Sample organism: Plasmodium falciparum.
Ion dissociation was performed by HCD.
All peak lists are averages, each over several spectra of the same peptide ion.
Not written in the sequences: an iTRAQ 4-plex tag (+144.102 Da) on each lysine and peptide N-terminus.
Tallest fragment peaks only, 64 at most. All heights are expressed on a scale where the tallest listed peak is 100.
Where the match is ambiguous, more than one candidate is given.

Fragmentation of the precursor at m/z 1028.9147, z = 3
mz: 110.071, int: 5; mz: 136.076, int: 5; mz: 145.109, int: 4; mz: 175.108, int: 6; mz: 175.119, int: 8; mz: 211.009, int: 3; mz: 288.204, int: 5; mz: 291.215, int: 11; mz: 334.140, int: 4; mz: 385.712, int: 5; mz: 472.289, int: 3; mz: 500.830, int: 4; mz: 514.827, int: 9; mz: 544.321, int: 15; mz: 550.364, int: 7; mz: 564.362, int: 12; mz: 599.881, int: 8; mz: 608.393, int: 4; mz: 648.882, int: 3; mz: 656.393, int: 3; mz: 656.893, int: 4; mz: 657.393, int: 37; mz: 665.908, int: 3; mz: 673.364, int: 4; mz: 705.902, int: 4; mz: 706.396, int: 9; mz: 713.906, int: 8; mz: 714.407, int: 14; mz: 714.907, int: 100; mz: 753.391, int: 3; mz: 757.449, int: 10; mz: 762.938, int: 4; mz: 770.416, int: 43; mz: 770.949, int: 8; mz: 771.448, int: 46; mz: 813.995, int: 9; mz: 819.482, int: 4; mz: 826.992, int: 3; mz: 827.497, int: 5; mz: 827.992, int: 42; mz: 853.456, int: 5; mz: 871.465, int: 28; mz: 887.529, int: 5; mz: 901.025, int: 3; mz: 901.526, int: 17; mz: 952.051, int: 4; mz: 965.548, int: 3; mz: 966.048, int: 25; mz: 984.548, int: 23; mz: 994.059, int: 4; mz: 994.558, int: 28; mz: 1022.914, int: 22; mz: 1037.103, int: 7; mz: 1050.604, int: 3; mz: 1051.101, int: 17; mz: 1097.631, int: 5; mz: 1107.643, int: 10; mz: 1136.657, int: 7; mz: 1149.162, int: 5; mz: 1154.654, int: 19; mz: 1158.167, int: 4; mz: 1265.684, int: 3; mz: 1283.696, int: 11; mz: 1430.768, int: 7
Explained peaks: 175.119 [y1], 288.204 [y2], 544.321 [y5], 673.364 [y6], 770.416 [y7], 385.712 [y7++], 871.465 [y8], 984.548 [y9], 1097.631 [y10], 1154.654 [y11], 1283.696 [y12], 1430.768 [y13], 514.827 [b6++], 564.362 [b7++], 599.881 [b8++], 657.393 [b9++], 714.907 [b10++], 771.448 [b11++], 827.992 [b12++], 901.526 [b13++], 966.048 [b14++], 994.558 [b15++], 1051.101 [b16++], 1107.643 [b17++], 1158.167 [b18++], 753.391 [y7-NH3], 853.456 [y8-H2O], 1265.684 [y12-H2O], 648.882 [b9-NH3++], 705.902 [b10-H2O++], 706.396 [b10-NH3++], 762.938 [b11-NH3++], 819.482 [b12-NH3++], 1149.162 [b18-H2O++], 1022.914 [p-H2O+++], 334.140 [int(FEG)], 145.109 [tag ion]
Proposed peptides:
#1 LRDINKVADDLLFEGLLTPEGAQIR 99%
Modifications: only the fixed ones
Theoretical neutral mass: 3083.7223 Da
Intensity explained: 80%
Cleavages seen: 17 of 24
Order not shown by the fragments: L1-K6, G21-Q23